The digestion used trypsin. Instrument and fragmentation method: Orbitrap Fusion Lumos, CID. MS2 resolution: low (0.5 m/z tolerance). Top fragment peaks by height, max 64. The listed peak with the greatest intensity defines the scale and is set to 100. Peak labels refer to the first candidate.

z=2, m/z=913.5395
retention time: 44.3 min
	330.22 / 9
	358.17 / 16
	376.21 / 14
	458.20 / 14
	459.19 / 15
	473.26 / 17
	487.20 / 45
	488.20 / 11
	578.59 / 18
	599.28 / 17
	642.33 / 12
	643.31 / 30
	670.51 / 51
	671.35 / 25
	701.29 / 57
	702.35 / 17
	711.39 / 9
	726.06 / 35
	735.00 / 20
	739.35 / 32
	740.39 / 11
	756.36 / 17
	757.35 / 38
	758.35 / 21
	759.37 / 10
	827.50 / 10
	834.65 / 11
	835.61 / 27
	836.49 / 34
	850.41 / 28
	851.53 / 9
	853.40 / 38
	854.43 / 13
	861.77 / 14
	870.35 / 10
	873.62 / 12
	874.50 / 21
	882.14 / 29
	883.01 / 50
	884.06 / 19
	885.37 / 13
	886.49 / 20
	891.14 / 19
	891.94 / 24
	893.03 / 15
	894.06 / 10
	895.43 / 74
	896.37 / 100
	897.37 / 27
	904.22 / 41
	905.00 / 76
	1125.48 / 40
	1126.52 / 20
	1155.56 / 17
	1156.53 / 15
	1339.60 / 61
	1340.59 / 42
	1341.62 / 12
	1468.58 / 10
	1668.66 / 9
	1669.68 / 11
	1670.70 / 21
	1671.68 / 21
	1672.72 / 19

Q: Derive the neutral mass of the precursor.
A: First m/z − 1.00728, then × 2: 1825.064 Da.

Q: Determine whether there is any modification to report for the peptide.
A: Yes. Modification(s): a TMT 6/10/11-plex tag on the N-terminus, a TMT 6/10/11-plex tag on K6 and a TMT 6/10/11-plex tag on K10.

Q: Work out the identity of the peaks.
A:
376.21	y1 +K[TMT6plex]
701.29	y4 +PNN
1155.56	y6 +PK[TMT6plex]
578.59	y6^2+
1339.60	y8 +PS
670.51	y8^2+
1468.58	y9 +E
735.00	y9^2+
358.17	b1 +[TMT6plex]-Q
487.20	b2 +E
1125.48	b6
473.26	y2-NH3
330.22	a1
459.19	a2
643.31	a4
726.06	b9^2+ or y9-H2O^2+
904.22	p-H2O^2+
488.20	b2 iso1
702.35	y4 iso1
1126.52	b6 iso1
1156.53	y6 iso1
1340.59	y8 iso1

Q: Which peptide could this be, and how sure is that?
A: {"[TMT6plex]-QEPSPK[TMT6plex]PNNK[TMT6plex]": "near certain, 98%"}

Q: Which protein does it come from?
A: Cleavage and polyadenylation specificity factor subunit 7 (CPSF7, Q8N684, Homo sapiens), residues 57 to 66 (shared; other genes: 2).